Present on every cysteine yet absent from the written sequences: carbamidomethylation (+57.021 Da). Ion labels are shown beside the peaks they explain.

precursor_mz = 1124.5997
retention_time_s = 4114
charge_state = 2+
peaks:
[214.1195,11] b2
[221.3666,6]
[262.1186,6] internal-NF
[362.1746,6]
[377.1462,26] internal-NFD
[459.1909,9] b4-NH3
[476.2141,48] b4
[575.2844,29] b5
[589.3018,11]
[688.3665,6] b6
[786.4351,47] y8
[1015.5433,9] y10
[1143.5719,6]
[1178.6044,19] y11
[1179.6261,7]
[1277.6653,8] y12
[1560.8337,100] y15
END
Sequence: VNFDVIPSVVYTQPEVASVGK
Posterior probability: 90%
Elemental formula: C103H162N24O32
Precursor error: +2.7 ppm
Explained intensity: 90%
Bonds covered: 8 of 20
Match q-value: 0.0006
Protein match: Dihydrolipoyl dehydrogenase (lpdA-2, Q57AY0)
Protein's organism: Brucella abortus
Neutral mass: 2247.185 Da
Cleavage: one end was not made by the enzyme

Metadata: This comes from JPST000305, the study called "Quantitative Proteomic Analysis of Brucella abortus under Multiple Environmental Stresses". Source species: Brucella abortus. Experimental condition: strain: 104-M; material: cells. Enzyme used for proteolysis: trypsin. The mass spectrometer was Q Exactive.